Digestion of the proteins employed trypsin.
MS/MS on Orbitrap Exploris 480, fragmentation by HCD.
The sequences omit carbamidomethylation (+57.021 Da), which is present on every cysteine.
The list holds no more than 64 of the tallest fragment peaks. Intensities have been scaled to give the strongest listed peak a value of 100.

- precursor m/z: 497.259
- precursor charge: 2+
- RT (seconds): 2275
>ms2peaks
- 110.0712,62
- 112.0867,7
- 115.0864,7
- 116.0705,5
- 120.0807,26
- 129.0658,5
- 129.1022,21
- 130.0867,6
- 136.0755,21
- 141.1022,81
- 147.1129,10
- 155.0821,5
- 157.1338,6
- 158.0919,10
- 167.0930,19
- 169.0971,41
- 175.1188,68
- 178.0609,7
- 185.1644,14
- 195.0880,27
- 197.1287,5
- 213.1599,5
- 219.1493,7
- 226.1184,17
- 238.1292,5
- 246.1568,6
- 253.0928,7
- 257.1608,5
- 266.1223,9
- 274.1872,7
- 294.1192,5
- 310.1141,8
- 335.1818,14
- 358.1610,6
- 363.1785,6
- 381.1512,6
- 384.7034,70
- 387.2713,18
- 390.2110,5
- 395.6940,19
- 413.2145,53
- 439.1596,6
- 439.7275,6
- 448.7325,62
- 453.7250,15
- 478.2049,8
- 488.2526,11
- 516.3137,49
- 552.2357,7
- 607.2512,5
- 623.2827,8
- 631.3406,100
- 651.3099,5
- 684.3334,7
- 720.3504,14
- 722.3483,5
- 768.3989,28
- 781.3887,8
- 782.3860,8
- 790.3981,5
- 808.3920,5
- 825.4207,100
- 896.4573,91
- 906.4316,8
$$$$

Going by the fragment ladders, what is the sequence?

The precursor is at m/z 497.259, its charge is 2+, and its neutral mass is 992.503 Da.

y fragments, read from the C-terminus, starting with one water and one proton (19.018):
y1 175.1188: +156.1010 = R
y2 274.1872: +99.0684 = V
y3 387.2713: +113.0841 = L/I
y4 516.3137: +129.0424 = E
y5 631.3406: +115.0269 = D
y6 768.3989: +137.0583 = H
y7 825.4207: +57.0218 = G
y8 896.4573: +71.0366 = A
Spacing between the final y ion and MH+: 97.05 = P

b series (read from the N-terminus; start 1.007, a proton):
b2 169.0971: +168.0898 = a gap consistent with A + P
b3 226.1184: +57.0213 = G
b4 363.1785: +137.0601 = H
b5 478.2049: +115.0264 = D
b6 607.2512: +129.0463 = E
The gap from the last b ion to the whole peptide (MH+, less water) is 368.25, which corresponds to unidentified residues

PAGHDELVR is the matched peptide, and its calculated mass is 992.504 Da. These steps cannot tell L from I.

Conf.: 0.99
Ion assignments: 110.0712 immonium H; 112.0867 immonium R-17; 129.0658 internal-AG; 141.1022 a2; 158.0919 y1-17; 167.0930 internal-GH-28; 169.0971 b2; 175.1188 y1; 185.1644 internal-LV-28; 195.0880 internal-GH; 213.1599 internal-LV; 226.1184 b3; 253.0928 internal-HD; 257.1608 y2-17; 266.1223 internal-AGH; 274.1872 y2; 310.1141 internal-GHD; 335.1818 a4; 358.1610 internal-DEL; 363.1785 b4; 381.1512 internal-AGHD; 384.7034 y6^2+; 387.2713 y3; 413.2145 y7^2+; 439.1596 internal-GHDE; 439.7275 y8-18^2+; 448.7325 y8^2+; 478.2049 b5; 488.2526 p-18^2+; 516.3137 y4; 607.2512 b6; 631.3406 y5; 768.3989 y6; 808.3920 y7-17; 825.4207 y7; 896.4573 y8